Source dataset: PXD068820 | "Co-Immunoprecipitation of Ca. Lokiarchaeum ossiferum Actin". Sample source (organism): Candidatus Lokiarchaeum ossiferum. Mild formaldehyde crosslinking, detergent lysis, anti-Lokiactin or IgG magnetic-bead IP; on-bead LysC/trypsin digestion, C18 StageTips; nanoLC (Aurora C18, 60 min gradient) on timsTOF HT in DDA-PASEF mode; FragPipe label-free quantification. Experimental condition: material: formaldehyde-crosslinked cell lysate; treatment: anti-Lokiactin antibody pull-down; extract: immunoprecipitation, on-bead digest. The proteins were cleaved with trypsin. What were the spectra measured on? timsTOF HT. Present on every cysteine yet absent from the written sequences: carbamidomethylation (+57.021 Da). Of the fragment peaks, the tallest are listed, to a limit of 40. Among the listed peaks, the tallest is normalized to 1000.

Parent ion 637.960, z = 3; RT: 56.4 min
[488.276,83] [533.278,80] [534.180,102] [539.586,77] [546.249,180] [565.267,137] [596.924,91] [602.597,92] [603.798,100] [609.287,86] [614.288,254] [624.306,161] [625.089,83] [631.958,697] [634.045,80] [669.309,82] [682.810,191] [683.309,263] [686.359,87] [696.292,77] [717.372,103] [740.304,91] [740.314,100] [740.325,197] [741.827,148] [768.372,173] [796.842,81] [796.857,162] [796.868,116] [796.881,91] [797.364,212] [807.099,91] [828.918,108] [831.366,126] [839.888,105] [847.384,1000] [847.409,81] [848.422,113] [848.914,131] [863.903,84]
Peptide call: AFTLDCLGHEVAEMYR - 0.90
Explained intensity: 53% | Bond coverage: 8 of 15 | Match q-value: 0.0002 | Source protein: threonine--tRNA ligase (NEF87_001418, A0ABY6HNP2) | Position in protein: 165-180 | Organism: Candidatus Lokiarchaeum | Neutral mass: 1910.858 Da
Explained peaks:
m/z 546.25: y9²⁺
m/z 614.29: y15³⁺
m/z 631.96: precursor-H2O³⁺
m/z 669.31: y5
m/z 682.81: y11²⁺
m/z 683.31: y11²⁺ isotope
m/z 740.33: y12²⁺
m/z 768.37: y6
m/z 796.87: y13²⁺
m/z 797.36: y13²⁺ isotope
m/z 847.38: y14²⁺